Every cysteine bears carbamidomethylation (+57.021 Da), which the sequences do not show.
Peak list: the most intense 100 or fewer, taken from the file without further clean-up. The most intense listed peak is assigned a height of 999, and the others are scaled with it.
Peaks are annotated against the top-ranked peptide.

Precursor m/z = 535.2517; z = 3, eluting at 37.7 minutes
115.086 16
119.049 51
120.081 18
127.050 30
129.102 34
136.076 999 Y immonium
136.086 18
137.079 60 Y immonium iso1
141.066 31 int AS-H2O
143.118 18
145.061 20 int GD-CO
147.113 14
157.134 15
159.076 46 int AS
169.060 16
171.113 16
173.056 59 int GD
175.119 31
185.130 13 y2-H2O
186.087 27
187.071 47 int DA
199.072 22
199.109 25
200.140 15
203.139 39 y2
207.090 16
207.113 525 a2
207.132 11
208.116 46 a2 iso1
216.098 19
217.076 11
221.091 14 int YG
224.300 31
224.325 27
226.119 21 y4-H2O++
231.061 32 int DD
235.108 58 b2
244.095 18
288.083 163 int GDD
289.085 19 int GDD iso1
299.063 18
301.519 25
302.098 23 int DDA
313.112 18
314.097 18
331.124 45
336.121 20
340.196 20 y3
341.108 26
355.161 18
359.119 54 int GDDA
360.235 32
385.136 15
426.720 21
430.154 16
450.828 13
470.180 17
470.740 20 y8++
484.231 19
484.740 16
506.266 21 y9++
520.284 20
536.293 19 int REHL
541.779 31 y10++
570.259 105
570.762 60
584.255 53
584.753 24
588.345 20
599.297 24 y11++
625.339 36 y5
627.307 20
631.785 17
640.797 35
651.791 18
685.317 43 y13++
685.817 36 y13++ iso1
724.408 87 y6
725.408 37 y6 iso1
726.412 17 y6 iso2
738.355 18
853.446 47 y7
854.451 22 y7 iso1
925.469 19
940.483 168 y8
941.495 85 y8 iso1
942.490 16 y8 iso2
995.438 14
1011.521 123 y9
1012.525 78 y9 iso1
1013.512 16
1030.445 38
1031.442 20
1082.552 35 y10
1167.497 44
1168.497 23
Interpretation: AYGDDAASEVREHLA
Assignment confidence: 99%
PTMs: none
Chemical formula: C67H102N20O26
Error: +3.6 ppm
Explained intensity: 70%
Bonds covered: 10 of 14
Neutral mass: 1602.733 Da

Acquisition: Sample from Streptomyces peucetius subsp. caesius. Digestion: trypsin. Fragment spectra were generated by HCD and measured on Q Exactive HF.